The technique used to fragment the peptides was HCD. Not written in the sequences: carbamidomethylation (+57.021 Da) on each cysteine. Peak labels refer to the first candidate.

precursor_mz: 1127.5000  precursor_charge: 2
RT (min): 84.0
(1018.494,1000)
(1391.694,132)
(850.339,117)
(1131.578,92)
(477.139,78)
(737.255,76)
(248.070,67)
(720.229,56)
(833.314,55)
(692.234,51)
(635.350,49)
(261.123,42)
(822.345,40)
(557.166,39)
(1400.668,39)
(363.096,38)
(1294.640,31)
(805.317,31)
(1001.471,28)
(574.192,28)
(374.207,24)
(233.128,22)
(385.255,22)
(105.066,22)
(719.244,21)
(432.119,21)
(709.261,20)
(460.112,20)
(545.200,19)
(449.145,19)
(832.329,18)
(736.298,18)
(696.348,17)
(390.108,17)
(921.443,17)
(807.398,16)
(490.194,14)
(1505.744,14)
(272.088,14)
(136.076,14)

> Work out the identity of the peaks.
385.255 y3 +PLR, 635.350 y5 +YS, 807.398 y7 +GD, 921.443 y8 +N, 1018.494 y9 +P, 1131.578 y10 +I, 1294.640 y11 +Y, 1391.694 y12 +P, 696.348 y12 2+, 1505.744 y13 +N, 1001.471 y9-NH3, 233.128 int. PY-CO, 248.070 int. SC, 261.123 int. PY, 363.096 int. SCD, 374.207 int. PYI, 390.108 int. CDN, 477.139 int. SCDN, 490.194 int. DNPY, 136.076 immonium Y

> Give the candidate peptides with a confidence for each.
  EEKSCDNPYIPNGDYSPLR [strong]

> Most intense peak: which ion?
The ion y9 accounts for m/z 1018.494: the last 9 residues (PNGDYSPLR), charge 1+.

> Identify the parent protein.
Complement factor H (CFH, P08603), residues 263 to 281.

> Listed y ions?
y3, y5, y7, y8, y9, y10, y11, y12 and y13.

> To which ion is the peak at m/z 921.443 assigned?
The ion observed at m/z 921.443 is y8. It represents the last 8 residues (NGDYSPLR), charge 1+.